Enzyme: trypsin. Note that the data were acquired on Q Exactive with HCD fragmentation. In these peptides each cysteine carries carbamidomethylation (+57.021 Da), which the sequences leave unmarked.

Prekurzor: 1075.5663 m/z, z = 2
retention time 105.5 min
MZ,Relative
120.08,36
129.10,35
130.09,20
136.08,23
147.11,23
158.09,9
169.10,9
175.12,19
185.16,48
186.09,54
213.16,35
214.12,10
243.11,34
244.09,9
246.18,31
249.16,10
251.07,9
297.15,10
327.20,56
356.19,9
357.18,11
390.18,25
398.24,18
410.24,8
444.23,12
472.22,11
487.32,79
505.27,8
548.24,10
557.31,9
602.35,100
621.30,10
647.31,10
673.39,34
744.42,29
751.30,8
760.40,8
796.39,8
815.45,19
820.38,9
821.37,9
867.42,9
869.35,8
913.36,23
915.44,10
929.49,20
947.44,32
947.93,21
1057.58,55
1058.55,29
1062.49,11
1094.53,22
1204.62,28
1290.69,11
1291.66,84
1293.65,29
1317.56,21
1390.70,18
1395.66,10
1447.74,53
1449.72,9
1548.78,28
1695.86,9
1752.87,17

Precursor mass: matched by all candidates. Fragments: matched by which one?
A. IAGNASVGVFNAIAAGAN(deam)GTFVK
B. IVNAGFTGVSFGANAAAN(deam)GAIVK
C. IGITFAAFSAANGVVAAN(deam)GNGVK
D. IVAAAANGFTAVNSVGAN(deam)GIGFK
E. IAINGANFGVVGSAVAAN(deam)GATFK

B, peptide IVNAGFTGVSFGANAAAN(deam)GAIVK.

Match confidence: 99%
Assignments: y1 +K 147.11, y2 +V 246.18, y5 +GAI 487.32, y6 +N(deam) 602.35, y7 +A 673.39, y8 +A 744.42, y9 +A 815.45, y10 +N 929.49, y12 +GA 1057.58, y13 +F 1204.62, y14 +S 1291.66, y16 +GV 1447.74, y18 +FT 1695.86, y19 +G 1752.87, b2 +IV 213.16, b3 +N 327.20, b4 +A 398.24, b8 760.40, b17 1548.78, y1-H2O 129.10, y1-NH3 130.09, a2 185.16, NA-CO internal 158.09, NA internal 186.09, VN internal 214.12, NAG internal 243.11, AN(deam)G internal 244.09, N(deam)GAI internal 357.18, NAGF internal 390.18, imm. F 120.08